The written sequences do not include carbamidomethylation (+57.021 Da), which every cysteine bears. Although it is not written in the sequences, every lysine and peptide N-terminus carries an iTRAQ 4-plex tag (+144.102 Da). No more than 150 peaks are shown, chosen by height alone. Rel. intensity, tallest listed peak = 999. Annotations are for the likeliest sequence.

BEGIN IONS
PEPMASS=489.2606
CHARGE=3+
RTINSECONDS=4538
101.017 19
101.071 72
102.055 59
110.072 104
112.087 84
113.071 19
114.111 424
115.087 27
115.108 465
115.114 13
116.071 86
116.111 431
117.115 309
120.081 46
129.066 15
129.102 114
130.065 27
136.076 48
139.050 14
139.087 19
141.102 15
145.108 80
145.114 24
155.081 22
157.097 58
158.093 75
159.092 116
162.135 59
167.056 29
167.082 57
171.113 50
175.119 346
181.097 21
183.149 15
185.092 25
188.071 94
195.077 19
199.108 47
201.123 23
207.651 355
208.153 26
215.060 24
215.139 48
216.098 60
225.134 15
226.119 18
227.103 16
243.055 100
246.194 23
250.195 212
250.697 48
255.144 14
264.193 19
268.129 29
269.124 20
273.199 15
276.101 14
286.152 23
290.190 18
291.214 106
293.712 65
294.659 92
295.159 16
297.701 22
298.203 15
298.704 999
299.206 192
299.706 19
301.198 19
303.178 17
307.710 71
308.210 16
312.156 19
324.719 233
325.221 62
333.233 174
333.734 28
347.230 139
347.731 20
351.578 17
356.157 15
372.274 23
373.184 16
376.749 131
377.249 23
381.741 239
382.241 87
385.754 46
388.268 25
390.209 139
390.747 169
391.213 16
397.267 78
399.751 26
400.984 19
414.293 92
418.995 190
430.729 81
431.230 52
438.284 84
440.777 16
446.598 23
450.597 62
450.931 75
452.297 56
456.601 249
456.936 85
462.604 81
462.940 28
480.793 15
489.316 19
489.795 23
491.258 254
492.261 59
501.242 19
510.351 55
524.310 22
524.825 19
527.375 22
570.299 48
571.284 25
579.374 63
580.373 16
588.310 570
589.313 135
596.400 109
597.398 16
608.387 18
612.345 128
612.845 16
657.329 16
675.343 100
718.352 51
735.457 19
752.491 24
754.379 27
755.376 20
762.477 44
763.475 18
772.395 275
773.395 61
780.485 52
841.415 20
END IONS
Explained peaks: y1 +R (175.119), y2 +Q (303.178), y3 +S (390.209), y4 +T (491.258), y5 +P (588.310), y5^2 (294.659), y6 +S (675.343), y7 +P (772.395), b2 +LR (414.293), b2^2 (207.651), b3 +L (527.375), b3^2 (264.193), y1-NH3 (158.093), y2-NH3 (286.152), y3-NH3 (373.184), y5-H2O (570.299), y5-NH3 (571.284), y6-H2O (657.329), y7-H2O (754.379), y8-H3PO4 (841.415), b2-NH3 (397.267), b3-NH3 (510.351), b4-H3PO4 (596.400), b4-H3PO4^2 (298.704), b5-H3PO4^2 (347.230), b6-H3PO4 (780.485), b6-H3PO4^2 (390.747), b6-H2O^2 (430.729), p-H3PO4^3 (456.601), int(PS-CO) (157.097), int(PS-H2O) (167.082), int(PT-CO) (171.113), int(PT-H2O) (181.097), int(PS) (185.092), int(PT) (199.108), int(SQ) (216.098), imm(Q) (101.071), imm(R-NH3) (112.087), whole tag (145.108), reporter (114.111), reporter (115.108), reporter (115.114), reporter (116.111), reporter (117.115), b2^2 iso1 (208.153), y5^2 iso1 (295.159), b4-H3PO4^2 iso1 (299.206), b4-H3PO4^2 iso2 (299.706), b5-H3PO4^2 iso1 (347.731), y3 iso1 (391.213), b6-H2O^2 iso1 (431.230), p-H3PO4^3 iso1 (456.936), y4 iso1 (492.261), y5 iso1 (589.313), b4-H3PO4 iso1 (597.398), y7-H2O iso1 (755.376), y7 iso1 (773.395)
Rank 1: LRLS(+79.97)PSPTSQR
ID confidence: very high, 99%
Formula: C56[13C]3H105N19[15N]O21P; Monoisotopic mass: 1464.7572 Da; Precursor error: +1.9 ppm; Intensity explained: 64%; Cleavages seen: 9 of 10; Taxon: Mus musculus; Observed mass: 1464.760 Da

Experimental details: The analysed material came from Mus musculus. Conditions of this sample: material: primary astrocytes; extract: singly phosphorylated peptides; fraction: 2. The peptides result from digestion with trypsin. MS/MS acquired on Q Exactive.